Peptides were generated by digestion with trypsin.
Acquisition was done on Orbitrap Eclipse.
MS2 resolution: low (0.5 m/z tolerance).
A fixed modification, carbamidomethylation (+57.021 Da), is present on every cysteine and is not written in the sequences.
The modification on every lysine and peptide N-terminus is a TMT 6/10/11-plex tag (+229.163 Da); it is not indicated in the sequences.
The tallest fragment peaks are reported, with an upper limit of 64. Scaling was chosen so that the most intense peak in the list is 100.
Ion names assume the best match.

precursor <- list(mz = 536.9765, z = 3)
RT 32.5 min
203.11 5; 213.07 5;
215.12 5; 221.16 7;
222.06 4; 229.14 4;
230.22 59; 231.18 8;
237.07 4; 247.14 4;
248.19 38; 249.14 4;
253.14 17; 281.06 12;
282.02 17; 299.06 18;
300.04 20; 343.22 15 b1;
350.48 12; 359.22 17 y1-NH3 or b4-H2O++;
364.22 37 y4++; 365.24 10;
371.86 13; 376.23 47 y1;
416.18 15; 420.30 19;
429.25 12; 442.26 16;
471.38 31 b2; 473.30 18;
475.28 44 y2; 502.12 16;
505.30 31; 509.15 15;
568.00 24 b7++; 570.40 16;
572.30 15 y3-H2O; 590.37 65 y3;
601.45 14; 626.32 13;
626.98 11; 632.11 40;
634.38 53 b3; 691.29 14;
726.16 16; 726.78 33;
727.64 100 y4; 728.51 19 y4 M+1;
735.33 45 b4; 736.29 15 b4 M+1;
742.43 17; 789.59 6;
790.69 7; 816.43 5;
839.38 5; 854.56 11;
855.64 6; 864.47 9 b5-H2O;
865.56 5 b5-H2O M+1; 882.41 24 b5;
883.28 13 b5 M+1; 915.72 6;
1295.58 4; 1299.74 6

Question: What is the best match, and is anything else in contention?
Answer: LQYTFHDVK
Confidence: near certain

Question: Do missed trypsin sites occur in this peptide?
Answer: Zero missed sites.